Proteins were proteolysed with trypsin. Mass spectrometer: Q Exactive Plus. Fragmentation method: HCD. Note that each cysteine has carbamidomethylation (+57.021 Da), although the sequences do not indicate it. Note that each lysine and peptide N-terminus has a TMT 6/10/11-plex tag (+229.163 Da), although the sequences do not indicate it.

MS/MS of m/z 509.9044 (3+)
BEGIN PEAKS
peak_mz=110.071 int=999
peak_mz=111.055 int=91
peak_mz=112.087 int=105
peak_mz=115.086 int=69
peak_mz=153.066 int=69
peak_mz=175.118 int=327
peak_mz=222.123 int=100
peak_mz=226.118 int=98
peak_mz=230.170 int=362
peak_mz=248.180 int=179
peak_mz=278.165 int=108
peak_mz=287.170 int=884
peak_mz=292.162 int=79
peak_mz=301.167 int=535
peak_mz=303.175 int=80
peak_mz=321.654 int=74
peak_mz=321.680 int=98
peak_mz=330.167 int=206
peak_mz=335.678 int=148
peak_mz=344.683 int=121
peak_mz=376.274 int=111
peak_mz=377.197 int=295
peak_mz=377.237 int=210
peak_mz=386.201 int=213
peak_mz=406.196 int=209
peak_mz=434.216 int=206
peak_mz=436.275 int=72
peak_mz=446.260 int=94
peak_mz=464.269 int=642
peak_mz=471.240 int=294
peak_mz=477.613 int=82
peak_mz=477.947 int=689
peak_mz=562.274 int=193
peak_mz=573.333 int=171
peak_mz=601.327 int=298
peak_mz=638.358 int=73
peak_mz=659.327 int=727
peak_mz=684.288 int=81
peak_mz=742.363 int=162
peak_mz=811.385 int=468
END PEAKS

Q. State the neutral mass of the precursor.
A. Mass (neutral) 1526.691 Da, computed as (m/z − 1.00728) × 3.

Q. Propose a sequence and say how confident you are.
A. FSHST[Phospho]PQMQR (0.95); FSHS[Phospho]TPQMQR (0.05)

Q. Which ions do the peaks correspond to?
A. imm. H (110.071) | y5+ (659.327) | b2+ (464.269) | b3++ (301.167) | intact tag (230.170) | y1+ (175.118) | b3+ (601.327) | b5-H3PO4++ (386.201) | b1+ (377.237) | y5++ (330.167) | y3+ (434.216) | y4+ (562.274) | a3+ (573.333) | y6-H3PO4+ (742.363) | b4-H2O++ (335.678) | b4++ (344.683) | imm. R-NH3 (112.087) | PQ internal (226.118) | b2-H2O+ (446.260) | y2+ (303.175) | b3-H2O++ (292.162) | y5-NH3++ (321.654) | a2+ (436.275)

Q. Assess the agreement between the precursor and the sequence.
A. The calculated m/z is 509.9041, so the error is +0.6 ppm.